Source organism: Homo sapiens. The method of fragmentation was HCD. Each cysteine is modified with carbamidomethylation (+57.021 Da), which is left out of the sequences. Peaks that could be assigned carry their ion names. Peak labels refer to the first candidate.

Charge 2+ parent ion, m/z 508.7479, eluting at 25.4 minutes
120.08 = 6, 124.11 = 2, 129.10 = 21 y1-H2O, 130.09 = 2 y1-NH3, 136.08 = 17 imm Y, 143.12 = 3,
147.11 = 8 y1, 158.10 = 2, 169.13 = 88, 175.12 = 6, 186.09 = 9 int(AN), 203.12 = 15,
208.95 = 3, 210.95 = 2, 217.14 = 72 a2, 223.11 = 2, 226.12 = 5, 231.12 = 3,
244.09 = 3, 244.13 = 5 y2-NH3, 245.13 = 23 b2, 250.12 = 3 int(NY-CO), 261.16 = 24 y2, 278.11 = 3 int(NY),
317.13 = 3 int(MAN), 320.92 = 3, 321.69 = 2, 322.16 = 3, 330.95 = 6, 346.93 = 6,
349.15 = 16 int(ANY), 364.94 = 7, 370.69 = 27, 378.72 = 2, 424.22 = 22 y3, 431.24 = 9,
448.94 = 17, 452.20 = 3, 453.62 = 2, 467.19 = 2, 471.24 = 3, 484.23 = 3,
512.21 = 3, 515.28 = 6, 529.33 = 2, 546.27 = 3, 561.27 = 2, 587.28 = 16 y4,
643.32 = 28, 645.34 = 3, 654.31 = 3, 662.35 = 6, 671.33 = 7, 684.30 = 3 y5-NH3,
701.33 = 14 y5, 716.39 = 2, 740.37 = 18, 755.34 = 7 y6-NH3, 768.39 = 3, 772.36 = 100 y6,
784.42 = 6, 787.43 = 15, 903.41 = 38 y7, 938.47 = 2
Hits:
* LMANYYNK | confident, 99%
Modified residues: none
Precursor error: +1.5 ppm
Taxon: Homo sapiens
Observed mass: 1015.481 Da